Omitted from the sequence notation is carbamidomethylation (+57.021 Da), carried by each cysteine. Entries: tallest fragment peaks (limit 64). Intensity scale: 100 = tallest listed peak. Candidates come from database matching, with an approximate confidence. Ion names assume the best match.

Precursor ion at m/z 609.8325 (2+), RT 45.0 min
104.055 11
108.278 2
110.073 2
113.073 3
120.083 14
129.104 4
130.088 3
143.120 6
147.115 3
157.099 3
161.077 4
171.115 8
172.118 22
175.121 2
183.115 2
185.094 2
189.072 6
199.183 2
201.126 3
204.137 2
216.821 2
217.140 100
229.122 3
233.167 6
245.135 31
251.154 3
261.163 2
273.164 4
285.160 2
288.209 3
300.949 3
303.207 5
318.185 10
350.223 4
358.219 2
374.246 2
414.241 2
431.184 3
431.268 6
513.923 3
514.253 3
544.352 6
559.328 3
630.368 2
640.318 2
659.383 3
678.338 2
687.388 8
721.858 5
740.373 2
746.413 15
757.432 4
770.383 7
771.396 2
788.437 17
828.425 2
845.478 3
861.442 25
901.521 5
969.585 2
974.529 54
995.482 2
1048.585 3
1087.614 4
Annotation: y1 +K at 147.115, y3 +GV at 303.207, y4 +Q at 431.268, y5 +I at 544.352, y6 +D at 659.383, y7 +S at 746.413, y8 +D at 861.442, y9 +L at 974.529, y10 +I at 1087.614, b2 +MI at 245.135, b3 +L at 358.219, y1-H2O at 129.104, y1-NH3 at 130.088, y4-NH3 at 414.241, b7-H2O at 770.383, a2 at 217.140, int GV at 157.099, int LD-CO at 201.126, int LD at 229.122, int QGV at 285.160, int LDSD at 431.184, immonium M at 104.055
Proposed sequence: MILDSDIQGVK (0.99)
Mass error: +14.7 ppm
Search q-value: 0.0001
Probably mixed in: VAFITGAGQGIGK, 2+, precursor 609.86. Ions: b2 at 171.115, y2 at 204.137, b3 at 318.185, y4 at 374.246, y6 at 559.328, y7 at 630.368, y8 at 687.388, y9 at 788.437, y10 at 901.521

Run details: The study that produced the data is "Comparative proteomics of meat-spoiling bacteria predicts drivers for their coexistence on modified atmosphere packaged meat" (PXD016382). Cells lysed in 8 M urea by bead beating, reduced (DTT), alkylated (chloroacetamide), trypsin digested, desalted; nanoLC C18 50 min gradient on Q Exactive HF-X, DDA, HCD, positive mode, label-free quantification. Experimental condition: material: bacterial cells; medium: meat simulation medium; time: exponential growth phase. Peptides were generated by digestion with trypsin. Recorded with HCD fragmentation (instrument: Q Exactive HF-X).